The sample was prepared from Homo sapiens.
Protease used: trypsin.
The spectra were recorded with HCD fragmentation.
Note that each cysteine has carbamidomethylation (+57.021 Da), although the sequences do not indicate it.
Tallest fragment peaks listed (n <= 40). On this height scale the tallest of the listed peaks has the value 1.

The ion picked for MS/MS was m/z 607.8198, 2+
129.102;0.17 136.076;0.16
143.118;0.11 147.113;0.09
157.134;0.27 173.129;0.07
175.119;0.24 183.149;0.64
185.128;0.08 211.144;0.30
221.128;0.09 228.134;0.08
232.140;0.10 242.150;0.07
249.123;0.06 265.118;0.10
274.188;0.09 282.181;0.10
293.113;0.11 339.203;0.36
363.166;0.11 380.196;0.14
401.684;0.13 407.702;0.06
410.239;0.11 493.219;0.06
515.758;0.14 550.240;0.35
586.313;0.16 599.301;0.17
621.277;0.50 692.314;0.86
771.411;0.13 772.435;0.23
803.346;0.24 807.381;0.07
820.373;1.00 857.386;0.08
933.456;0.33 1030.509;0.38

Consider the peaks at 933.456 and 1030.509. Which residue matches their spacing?
The spacing comes out at 97.053. That corresponds to proline (P), residue mass 97.053.

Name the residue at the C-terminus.
R = arginine.

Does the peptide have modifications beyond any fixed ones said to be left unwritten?
None to report.

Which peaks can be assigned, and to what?
- y1+, 175.119
- y2+, 232.140
- y4+, 493.219
- y5+, 550.240
- y6+, 621.277
- y7+, 692.314
- y8+, 820.373
- y9+, 933.456
- y10+, 1030.509
- y10++, 515.758
- b2+, 185.128
- b3+, 282.181
- y8-NH3+, 803.346
- y8-H2O++, 401.684
- a2+, 157.134
- parent-NH3++, 599.301
- LP-CO internal, 183.149
- LP internal, 211.144
- LQ internal, 242.150
- PLQ internal, 339.203
- PLQA internal, 410.239

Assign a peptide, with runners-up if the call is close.
* ALPLQAAGCTGR (99%)